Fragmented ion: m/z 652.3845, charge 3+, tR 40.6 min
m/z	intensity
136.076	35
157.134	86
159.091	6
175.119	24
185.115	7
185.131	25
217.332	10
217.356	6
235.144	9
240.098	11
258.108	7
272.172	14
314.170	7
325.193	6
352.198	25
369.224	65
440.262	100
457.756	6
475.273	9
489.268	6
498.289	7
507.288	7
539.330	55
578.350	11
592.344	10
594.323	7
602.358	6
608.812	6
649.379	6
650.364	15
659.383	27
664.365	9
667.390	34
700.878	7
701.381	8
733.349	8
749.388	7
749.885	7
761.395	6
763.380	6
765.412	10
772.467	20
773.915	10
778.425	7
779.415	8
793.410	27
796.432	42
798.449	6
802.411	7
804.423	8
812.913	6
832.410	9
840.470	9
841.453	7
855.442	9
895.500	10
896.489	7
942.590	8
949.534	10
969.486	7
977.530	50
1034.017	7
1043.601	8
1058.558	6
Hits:
#1 [Acetyl]-ASKARTEKVGIIGSGLIGR (prob. 0.90)
Molecular formula: C84H151N27O26
Error: -0.4 ppm
Matched intensity: 11%
Bonds covered: 6 of 18
Protein match: Lambda-crystallin (HERILL_LOCUS1102, A0A7R8YPV7)
Position in protein: 2-20
Protein's organism: Hermetia illucens
Measured neutral mass: 1954.132 Da
Stretches of unproven order: A1-K8, G10-I11, S14-G18
Fragment ions:
- y1 +R, 175.119
- y6, 602.358
- y7 +G, 659.383
- y8 +I, 772.467
- b8 2+, 457.756
- b9 2+ +V, 507.288
- b11 2+ +GI, 592.344
- b8-H2O, 896.489
- b9-H2O 2+, 498.289
Looks chimeric with: AIEWIRAHPSKEQYVEQVAPPR (4+, m/z 651.85): y2 272.172, b3 314.170, y3 369.224, y4 440.262, y5 539.330, y6 667.390, y7 796.432, b7 840.470, y8 895.500, b8 977.530, y9 1058.558

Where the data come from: The biological material was derived from Hermetia illucens. The study looks for antimicrobial peptides that black soldier fly larvae make when challenged with the sulfate-reducing bacterium Desulfovibrio vulgaris. Fifth-instar larvae injected with D. vulgaris were compared with untreated control larvae by peptidomics, and upregulated peptides were screened as antimicrobial candidates. The workflow contained no protease digestion step. The mass spectrometer used was Q Exactive HF-X, with HCD as the fragmentation method.